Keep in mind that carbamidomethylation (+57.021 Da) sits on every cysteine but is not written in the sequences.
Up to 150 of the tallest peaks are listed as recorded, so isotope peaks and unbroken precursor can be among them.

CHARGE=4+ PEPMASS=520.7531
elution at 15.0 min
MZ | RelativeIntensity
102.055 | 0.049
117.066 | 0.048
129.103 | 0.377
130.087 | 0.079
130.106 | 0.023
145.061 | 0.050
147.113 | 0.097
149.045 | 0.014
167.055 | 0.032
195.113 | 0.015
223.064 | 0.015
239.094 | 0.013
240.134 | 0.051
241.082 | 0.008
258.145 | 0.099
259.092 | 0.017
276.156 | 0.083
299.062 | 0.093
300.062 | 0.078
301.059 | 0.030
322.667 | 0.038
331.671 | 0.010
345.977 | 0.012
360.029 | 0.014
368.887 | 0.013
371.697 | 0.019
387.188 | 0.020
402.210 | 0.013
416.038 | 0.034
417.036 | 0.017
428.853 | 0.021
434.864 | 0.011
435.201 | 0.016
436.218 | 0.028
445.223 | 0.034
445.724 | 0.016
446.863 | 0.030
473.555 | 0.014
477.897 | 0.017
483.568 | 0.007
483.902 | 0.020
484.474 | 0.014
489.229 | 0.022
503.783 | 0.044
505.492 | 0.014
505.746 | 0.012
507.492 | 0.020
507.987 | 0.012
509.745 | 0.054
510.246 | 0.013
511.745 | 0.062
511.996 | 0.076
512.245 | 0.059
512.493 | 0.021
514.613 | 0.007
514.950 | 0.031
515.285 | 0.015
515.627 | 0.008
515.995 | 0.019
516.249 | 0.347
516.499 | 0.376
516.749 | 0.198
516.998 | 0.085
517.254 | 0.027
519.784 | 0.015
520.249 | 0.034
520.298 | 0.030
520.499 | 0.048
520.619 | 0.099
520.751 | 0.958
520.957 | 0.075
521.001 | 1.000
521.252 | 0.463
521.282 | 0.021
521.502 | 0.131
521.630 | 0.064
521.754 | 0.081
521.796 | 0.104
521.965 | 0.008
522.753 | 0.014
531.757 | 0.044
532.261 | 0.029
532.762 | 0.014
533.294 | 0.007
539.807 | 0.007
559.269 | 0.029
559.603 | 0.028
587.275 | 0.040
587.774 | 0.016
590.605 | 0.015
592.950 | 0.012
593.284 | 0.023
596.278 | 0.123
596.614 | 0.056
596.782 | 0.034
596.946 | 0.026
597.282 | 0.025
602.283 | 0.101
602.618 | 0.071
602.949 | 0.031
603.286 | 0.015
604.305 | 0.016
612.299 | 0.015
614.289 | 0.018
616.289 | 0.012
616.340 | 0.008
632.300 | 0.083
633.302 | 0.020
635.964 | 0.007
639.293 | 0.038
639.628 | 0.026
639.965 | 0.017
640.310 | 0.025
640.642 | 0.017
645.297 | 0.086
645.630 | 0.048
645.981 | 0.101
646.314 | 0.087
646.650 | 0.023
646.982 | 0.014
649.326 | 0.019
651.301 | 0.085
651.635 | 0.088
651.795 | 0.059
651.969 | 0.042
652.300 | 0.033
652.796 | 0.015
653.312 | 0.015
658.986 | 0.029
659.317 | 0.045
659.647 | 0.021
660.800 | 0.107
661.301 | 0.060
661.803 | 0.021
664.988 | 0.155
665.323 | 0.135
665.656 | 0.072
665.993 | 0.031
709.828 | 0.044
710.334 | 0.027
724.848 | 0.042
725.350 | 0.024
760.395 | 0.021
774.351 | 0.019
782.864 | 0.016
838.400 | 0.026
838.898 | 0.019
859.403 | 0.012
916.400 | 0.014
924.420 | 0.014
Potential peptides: {"SGTRTEKEEERDEKEEK": "99%"}
Mods: none
Chemical formula: C82H138N26O37
Monoisotopic mass: 2078.9716 Da
Mass error: +5.6 ppm
Explained intensity: 74%
Backbone bonds with an ion: 13 of 16
Identified fragments: 521.001: parent^4 13C | 520.751: parent^4 | 521.252: parent^4 13C2 | 129.103: y1-H2O | 516.499: parent-NH3^4 | 516.249: parent-H2O^4 | 516.749: parent-NH3^4 13C | 664.988: y16^3 | 665.323: y16^3 13C | 521.502: parent^4 13C3 | 596.278: y9^2 | 660.800: y10^2 | 602.283: b15^3 | 645.981: y15^3 | 258.145: y2-H2O | 147.113: y1 | 646.314: y15^3 13C | 645.297: b16^3 | 516.998: parent-NH3^4 13C2 | 276.156: y2 | 632.300: b6 | 130.087: y1-NH3 | 665.656: y16^3 13C2 | 602.618: b15^3 13C | 661.301: y10^2 13C | 509.745: b9^2 | 145.061: b2 | 102.055: immonium E | 117.066: a2 | 645.630: b16^3 13C | 531.757: y8^2 | 709.828: b12^2 | 724.848: y11^2 | 587.275: y9-H2O^2 | 322.667: y5-H2O^2 | 445.223: b8^2 | 596.782: y9^2 13C | 602.949: b15^3 13C2 | 665.993: y16^3 13C3 | 559.269: b14^3 | 532.261: y8^2 13C | 436.218: b8-H2O^2 | 559.603: b14^3 13C | 517.254: parent-NH3^4 13C3 | 710.334: b12^2 13C | 838.400: b14^2 | 597.282: y9^2 13C2 | 725.350: y11^2 13C | 646.650: y15^3 13C2 | 130.106: y1-H2O 13C | 760.395: b7 | 661.803: y10^2 13C2 | 387.188: y3-H2O | 633.302: b6 13C | 774.351: b13^2 | 371.697: b7-H2O^2 | 838.898: b14^2 13C | 614.289: b6-H2O | 259.092: int. EE | 587.774: y9-H2O^2 13C | 445.724: b8^2 13C | 604.305: a6 | 603.286: b15^3 13C3 | 515.285: y4-H2O | 612.299: y14^3 | 646.982: y15^3 13C3 | 532.762: y8^2 13C2 | 473.555: b12^3 | 402.210: b4 | 510.246: b9^2 13C | 331.671: y5^2 | 241.082: int. EE-H2O | 533.294: y4 | 483.568: y11^3

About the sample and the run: Sampled organism(s): Homo sapiens. Peptides were generated by digestion with trypsin. Fragmentation was carried out by HCD.